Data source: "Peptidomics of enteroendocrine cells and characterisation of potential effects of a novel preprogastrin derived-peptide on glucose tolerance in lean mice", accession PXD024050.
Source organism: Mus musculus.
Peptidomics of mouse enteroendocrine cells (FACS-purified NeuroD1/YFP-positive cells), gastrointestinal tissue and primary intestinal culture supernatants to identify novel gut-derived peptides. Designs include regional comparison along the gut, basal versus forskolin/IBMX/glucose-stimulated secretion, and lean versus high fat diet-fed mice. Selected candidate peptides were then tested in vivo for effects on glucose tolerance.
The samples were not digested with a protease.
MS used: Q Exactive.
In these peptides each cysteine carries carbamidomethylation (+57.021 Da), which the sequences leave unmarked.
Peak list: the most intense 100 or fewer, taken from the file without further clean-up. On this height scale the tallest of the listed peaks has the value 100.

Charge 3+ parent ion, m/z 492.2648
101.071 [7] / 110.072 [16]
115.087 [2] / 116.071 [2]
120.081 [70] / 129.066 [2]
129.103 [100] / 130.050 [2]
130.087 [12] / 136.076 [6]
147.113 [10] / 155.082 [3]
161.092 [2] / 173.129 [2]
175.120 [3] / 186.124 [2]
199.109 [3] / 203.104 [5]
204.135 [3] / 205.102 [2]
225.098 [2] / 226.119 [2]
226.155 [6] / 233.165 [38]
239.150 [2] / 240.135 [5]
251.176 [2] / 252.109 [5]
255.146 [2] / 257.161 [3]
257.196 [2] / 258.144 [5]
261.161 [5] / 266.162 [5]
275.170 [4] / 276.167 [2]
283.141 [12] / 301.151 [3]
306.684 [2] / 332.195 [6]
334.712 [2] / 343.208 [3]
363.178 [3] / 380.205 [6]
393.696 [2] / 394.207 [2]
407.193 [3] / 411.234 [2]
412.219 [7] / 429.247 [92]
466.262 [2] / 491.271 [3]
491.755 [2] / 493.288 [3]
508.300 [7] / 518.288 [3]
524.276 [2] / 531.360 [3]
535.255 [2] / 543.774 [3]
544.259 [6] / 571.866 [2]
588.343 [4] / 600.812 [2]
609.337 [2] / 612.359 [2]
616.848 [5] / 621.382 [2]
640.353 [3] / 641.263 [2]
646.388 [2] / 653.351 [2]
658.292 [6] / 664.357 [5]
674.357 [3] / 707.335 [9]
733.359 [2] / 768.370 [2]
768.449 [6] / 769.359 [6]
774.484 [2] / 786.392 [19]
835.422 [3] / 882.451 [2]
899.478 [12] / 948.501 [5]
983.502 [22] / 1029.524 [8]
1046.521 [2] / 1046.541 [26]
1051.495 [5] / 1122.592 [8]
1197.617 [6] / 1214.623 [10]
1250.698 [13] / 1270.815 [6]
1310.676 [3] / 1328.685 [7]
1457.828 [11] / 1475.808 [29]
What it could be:
#1 FLKNHKYDPGQK (0.99)
Mods: none | Calculated monoisotopic mass: 1473.7728 Da | Precursor error: -0.2 ppm | Bond coverage: 10 of 11 | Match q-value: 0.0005 | From protein: Gastricsin (Pgc, Q9D7R7) | Organism: Mus musculus | Measured neutral mass: 1473.773 Da
Ions assigned: 129.103 y1-H2O | 429.247 y4 | 120.081 imm. F | 233.165 a2 | 1046.541 b8 | 110.072 imm. H | 283.141 internal PGQ | 130.087 y1-NH3 | 1214.623 y10 | 147.113 y1 | 707.335 y6 | 1029.524 b8-NH3 | 1328.685 b11 | 412.219 y4-NH3 | 508.300 internal KNHK | 101.071 imm. Q | 1197.617 y10-NH3 | 136.076 imm. Y | 768.449 b6 | 332.195 y3 | 380.205 internal KNH | 266.162 internal HK | 664.357 y11++ | 252.109 internal NH | 261.161 b2 | 258.144 y2-NH3 | 275.170 y2 | 155.082 internal PG | 1310.676 b11-H2O | 640.353 b5 | 257.161 y2-H2O | 835.422 y7 | 407.193 internal KYD | 543.774 y9++ | 493.288 internal LKNH | 600.812 b10++ | 186.124 b3-H2O++ | 612.359 a5 | 411.234 y4-H2O | 466.262 b7++ | 535.255 y9-NH3++